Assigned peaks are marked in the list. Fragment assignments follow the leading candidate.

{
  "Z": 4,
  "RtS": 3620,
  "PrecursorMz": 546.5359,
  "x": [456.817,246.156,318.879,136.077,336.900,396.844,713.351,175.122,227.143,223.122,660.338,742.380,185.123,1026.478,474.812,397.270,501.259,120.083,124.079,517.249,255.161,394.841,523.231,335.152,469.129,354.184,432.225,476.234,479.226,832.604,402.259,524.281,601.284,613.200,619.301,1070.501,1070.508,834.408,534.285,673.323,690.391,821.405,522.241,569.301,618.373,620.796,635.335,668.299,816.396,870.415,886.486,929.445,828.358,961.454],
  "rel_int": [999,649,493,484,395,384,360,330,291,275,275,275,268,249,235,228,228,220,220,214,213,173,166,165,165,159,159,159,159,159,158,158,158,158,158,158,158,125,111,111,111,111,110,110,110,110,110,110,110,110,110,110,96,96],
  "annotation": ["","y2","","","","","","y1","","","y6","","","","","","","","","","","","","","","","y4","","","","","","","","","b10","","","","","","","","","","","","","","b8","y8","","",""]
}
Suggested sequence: LPEHGAHQAEINLLIDADAR
Chance of being right: 90%
Mods: none; Formula: C94H151N29O31; Theoretical neutral mass: 2182.1131 Da; Cleavages seen: 7 of 19; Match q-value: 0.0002; Neutral mass: 2182.114 Da

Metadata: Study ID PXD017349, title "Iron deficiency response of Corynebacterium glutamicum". Species of origin: Corynebacterium glutamicum ATCC 13032. Cells disrupted by bead beating; soluble proteins digested in solution with trypsin; ultrafiltered through a 10 kDa filter; nanoLC-MS/MS shotgun (DDA) and SWATH-MS on a TripleTOF 6600. Conditions of this sample: strain: ATCC 13032; genotype: wild type; material: cells; medium: glucose minimal medium; time: late exponential phase; treatment: regular iron; dose: 36 µM iron. For digestion, trypsin was used. The peptides were measured on TripleTOF 6600.